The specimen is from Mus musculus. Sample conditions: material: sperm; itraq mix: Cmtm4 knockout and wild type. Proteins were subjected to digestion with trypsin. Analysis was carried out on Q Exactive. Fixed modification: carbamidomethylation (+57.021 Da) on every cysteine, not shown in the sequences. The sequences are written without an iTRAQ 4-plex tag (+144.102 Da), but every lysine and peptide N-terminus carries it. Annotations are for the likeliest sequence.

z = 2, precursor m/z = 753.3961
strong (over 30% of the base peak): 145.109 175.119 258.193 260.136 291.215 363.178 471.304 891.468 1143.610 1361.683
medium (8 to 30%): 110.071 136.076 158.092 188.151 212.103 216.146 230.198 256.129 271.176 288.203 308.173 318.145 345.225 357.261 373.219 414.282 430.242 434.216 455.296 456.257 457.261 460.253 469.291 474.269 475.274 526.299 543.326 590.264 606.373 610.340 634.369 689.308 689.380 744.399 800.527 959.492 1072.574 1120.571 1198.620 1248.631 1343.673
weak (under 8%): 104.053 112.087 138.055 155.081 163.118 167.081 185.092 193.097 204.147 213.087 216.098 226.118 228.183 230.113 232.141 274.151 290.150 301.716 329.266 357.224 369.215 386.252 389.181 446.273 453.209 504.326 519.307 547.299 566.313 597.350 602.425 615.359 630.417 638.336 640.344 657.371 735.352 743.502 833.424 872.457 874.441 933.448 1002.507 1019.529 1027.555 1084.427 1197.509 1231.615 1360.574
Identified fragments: 112.087: R-NH3 immonium; 145.109: whole tag; 158.092: y1-NH3; 175.119: y1; 256.129: internal-PSA; 271.176: y2-NH3; 288.203: y2; 363.178: b1; 369.215: internal-PSAL; 434.216: b2; 446.273: y4; 519.307: a3; 526.299: y5-NH3; 543.326: y5; 547.299: b3; 640.344: y6-NH3; 657.371: y6; 744.399: y7; 872.457: y8; 959.492: y9; 1072.574: y10; 1143.610: y11
Best hit: W[Dioxidation]ALSQSNPSALR (90%)
Elemental formula: C62[13C]3H104N19[15N]O21 | Calculated mass: 1504.7756 Da | Cleavages seen: 10 of 11 | Protein: Transitional endoplasmic reticulum ATPase (Vcp, Q01853) | Location: 454-465 | Protein's organism: Mus musculus | Residues whose order the peaks leave open: S9-A10